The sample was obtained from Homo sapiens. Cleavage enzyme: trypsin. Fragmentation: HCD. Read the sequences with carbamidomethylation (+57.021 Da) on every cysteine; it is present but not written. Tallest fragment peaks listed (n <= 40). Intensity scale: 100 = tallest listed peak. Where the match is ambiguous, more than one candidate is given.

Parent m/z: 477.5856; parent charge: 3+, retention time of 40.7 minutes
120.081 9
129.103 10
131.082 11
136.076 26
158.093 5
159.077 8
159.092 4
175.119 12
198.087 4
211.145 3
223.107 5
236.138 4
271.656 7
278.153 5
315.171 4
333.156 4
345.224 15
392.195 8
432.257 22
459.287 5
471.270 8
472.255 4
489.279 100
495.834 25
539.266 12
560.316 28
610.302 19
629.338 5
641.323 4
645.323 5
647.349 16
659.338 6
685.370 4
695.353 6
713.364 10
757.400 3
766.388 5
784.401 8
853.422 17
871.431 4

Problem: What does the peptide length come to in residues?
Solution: It contains 15 residues.

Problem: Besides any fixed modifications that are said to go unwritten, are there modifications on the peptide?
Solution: Negative.

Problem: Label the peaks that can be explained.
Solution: 175.12 y1, 345.22 y3, 432.26 y4, 489.28 y5, 560.32 y6, 647.35 y7, 659.34 y14(2+), 211.15 b2, 713.36 b7, 784.40 b8, 871.43 b9, 158.09 y1-NH3, 471.27 y5-H2O, 472.26 y5-NH3, 236.14 y5-H2O(2+), 271.66 y6-H2O(2+), 629.34 y7-H2O, 315.17 y7-H2O(2+), 757.40 y9-H2O, 695.35 b7-H2O, 766.39 b8-H2O, 853.42 b9-H2O, 685.37 a7, 131.08 int. GT-CO, 159.08 int. GT, 159.09 immonium W

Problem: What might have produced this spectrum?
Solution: LPTWGTGASAGSGLR (prob. 99%)

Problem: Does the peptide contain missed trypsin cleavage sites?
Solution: There are none.

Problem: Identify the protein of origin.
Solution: Period circadian protein homolog 1 (PER1, O15534), residues 275 to 289.

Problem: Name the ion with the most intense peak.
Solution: At m/z 489.279 the ion is y5, which denotes the last 5 residues (GSGLR), charge 1+.

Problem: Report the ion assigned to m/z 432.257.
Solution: That's y4 at m/z 432.257, in other words the last 4 residues (SGLR), charge 1+.